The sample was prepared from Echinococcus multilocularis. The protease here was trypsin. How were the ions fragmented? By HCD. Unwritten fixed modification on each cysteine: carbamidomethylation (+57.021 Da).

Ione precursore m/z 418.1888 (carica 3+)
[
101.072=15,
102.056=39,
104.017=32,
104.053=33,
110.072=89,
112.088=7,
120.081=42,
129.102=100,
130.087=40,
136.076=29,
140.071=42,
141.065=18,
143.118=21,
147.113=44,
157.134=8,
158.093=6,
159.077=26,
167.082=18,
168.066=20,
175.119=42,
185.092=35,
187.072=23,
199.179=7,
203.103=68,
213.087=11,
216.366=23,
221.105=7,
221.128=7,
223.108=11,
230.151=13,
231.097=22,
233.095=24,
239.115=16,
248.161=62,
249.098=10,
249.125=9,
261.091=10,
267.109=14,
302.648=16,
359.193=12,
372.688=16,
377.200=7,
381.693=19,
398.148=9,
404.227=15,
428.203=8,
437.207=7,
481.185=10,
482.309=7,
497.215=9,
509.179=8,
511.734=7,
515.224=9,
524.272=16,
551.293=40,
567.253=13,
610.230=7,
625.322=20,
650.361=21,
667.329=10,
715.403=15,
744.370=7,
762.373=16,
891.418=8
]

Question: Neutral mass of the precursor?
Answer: 1251.545 Da [(m/z − 1.00728) × 3].

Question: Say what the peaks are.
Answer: [(102.056, "E immonium"), (104.053, "M immonium"), (110.072, "H immonium"), (120.081, "F immonium"), (129.102, "y1-H2O"), (130.087, "y1-NH3"), (147.113, "y1"), (203.103, "a2"), (213.087, "b2-H2O"), (221.105, "internal HT-H2O"), (221.128, "internal TF-CO"), (230.151, "y2-H2O"), (231.097, "b2"), (233.095, "internal EM-CO"), (239.115, "internal HT"), (248.161, "y2"), (249.098, "internal EH-H2O"), (249.125, "internal TF"), (261.091, "internal EM"), (267.109, "internal EH"), (359.193, "y3-H2O"), (372.688, "y6-H2O^2+"), (377.200, "y3"), (381.693, "y6^2+"), (398.148, "internal MEH"), (437.207, "y7-H2O^2+"), (511.734, "y8^2+"), (515.224, "internal EHTF"), (524.272, "y4"), (567.253, "y9-H2O^2+"), (610.230, "b5-H2O"), (625.322, "y5"), (744.370, "y6-H2O"), (762.373, "y6"), (891.418, "y7")]

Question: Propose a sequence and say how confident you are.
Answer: TEMEHTFETK
Assignment confidence: 0.99

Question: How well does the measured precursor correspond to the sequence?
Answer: Theory gives m/z 418.1887; the error is then +0.3 ppm.

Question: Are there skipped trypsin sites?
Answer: No site was missed.

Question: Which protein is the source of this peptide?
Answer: Lamin dm0 (EmuJ_000973500, A0A068YB74), residues 281 to 290.